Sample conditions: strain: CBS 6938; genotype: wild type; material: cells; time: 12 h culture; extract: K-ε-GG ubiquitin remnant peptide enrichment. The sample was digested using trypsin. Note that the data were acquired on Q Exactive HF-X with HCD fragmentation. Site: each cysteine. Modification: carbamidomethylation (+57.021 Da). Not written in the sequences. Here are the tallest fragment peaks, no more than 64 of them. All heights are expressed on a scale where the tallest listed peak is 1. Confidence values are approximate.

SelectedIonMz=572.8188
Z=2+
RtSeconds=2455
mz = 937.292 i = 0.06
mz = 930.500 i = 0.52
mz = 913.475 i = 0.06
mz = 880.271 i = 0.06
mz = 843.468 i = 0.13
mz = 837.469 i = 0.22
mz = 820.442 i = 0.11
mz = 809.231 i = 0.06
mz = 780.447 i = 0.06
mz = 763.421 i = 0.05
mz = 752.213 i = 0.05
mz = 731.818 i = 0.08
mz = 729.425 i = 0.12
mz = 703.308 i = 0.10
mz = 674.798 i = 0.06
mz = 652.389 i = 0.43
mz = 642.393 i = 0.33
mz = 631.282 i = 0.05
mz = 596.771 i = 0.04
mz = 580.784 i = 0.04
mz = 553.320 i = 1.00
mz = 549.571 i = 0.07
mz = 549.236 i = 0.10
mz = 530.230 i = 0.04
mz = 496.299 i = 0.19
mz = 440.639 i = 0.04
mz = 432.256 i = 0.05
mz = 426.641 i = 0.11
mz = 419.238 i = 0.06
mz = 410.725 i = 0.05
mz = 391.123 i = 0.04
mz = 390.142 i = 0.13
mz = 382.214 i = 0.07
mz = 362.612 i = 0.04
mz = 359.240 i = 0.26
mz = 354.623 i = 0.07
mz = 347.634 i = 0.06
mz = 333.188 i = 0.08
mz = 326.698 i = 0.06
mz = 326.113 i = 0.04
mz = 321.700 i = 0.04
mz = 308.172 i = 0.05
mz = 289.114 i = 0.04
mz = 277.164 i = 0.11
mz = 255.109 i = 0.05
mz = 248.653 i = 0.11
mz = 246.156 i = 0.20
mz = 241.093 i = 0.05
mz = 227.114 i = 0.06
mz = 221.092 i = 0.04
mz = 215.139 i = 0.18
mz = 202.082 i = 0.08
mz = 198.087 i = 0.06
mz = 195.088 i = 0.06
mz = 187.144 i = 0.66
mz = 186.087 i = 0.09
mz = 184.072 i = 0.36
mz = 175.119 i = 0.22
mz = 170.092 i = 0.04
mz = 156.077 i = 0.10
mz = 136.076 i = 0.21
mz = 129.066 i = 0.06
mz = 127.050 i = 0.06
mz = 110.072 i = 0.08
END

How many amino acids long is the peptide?
11 residues long.

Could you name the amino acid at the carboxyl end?
Arginine, R.

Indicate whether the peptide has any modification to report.
Nope.

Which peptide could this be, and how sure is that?
TLSNSPLVTGR (99%)

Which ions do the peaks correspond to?
m/z 175.119: y1
m/z 187.144: a2
m/z 215.139: b2
m/z 289.114: internal SNS
m/z 321.700: y6++
m/z 333.188: y3
m/z 432.256: y4
m/z 642.393: y6
m/z 729.425: y7
m/z 843.468: y8
m/z 913.475: y9-NH3
m/z 930.500: y9

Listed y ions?
y1, y3, y4, y6, y7, y8 and y9.

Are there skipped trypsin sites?
None present.

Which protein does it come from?
COP9 signalosome complex subunit 5 (A0A0F7SQD7), residues 248 to 258.

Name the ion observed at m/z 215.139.
m/z 215.139 is identified as b2, representing the first 2 residues (TL), charge 1+.